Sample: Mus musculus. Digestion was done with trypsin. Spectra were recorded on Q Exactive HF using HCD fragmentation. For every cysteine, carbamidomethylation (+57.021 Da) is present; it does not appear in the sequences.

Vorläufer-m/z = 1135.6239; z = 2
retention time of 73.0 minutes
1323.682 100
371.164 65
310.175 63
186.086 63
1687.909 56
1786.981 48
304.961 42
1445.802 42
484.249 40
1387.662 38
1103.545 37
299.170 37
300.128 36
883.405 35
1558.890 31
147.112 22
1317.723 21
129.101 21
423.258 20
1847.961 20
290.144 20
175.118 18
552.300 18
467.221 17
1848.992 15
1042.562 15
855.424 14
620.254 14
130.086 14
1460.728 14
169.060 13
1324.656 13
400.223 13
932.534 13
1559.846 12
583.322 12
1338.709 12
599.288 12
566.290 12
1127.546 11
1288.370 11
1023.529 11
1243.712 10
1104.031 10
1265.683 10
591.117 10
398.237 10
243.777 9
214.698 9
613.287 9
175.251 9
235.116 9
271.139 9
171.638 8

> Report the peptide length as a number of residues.
It has 20 residues.

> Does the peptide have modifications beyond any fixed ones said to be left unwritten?
No, there is none to report.

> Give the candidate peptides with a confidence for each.
GQNALVELQTQRPVALELYK
Probability correct: 99%
Runners-up: none in contention

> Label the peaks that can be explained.
y1 = 147.112 | y2 = 310.175 | y3 = 423.258 | y4 = 552.300 | y8 = 932.534 | y11 = 1317.723 | y12 = 1445.802 | y13 = 1558.890 | y14 = 1687.909 | y15 = 1786.981 | b2 = 186.086 | b3 = 300.128 | b4 = 371.164 | b5 = 484.249 | b6 = 583.322 | b12 = 1338.709 | b17 = 1847.961 | y1-18 = 129.101 | y1-17 = 130.086 | b2-17 = 169.060 | b5-17 = 467.221 | b6-17 = 566.290 | internal NAL = 299.170 | internal NALV = 398.237

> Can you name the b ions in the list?
b2, b3, b4, b5, b6, b12 and b17.

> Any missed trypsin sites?
Zero.